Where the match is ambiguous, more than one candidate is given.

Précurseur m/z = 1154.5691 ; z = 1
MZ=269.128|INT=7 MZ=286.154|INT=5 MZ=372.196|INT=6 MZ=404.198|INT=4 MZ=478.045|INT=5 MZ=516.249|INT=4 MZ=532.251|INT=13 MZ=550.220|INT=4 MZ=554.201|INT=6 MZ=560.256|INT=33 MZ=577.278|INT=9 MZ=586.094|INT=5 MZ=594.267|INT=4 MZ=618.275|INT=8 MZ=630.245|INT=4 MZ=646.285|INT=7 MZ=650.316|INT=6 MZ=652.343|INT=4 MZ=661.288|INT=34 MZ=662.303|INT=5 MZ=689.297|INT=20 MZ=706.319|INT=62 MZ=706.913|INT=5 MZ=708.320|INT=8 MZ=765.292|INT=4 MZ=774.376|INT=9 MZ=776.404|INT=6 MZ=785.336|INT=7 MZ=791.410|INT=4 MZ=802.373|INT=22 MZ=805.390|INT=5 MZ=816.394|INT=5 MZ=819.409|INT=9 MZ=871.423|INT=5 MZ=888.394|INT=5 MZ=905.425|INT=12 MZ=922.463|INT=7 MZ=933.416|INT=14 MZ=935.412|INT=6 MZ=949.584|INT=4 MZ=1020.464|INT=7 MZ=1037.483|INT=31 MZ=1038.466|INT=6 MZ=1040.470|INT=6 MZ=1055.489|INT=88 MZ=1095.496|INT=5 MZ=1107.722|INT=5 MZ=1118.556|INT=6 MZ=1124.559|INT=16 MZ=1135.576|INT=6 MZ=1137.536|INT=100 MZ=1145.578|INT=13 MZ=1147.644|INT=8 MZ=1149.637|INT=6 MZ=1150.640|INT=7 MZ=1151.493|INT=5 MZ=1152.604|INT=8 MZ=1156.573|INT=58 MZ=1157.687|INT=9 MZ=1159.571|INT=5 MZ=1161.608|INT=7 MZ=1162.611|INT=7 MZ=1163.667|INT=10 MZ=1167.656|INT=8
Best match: REYQELMSV (99%)
Elemental formula: C49H79N13O17S | Share of listed intensity explained: 36% | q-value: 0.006 | Observed mass: 1153.562 Da
Assigned peaks: 286.154 [b2], 550.220 [internal-EYQE], 560.256 [b4-NH3], 577.278 [b4], 689.297 [b5-NH3], 706.319 [b5], 791.410 [a6], 819.409 [b6], 933.416 [b7-NH3], 1020.464 [b8-NH3], 1037.483 [b8], 1137.536 [prec-NH3]

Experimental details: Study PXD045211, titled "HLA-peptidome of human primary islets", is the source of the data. Sampled organism(s): Homo sapiens. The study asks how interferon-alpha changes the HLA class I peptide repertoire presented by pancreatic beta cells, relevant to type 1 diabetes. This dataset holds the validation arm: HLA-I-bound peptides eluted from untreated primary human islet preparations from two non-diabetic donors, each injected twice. Conditions of this sample: material: pancreatic islets; clinical group: non-diabetic donor; treatment: none (untreated); extract: HLA class I-bound peptides (W6/32 immunoprecipitation). No protease step here; the peptides were measured undigested. The peptides were measured on timsTOF SCP.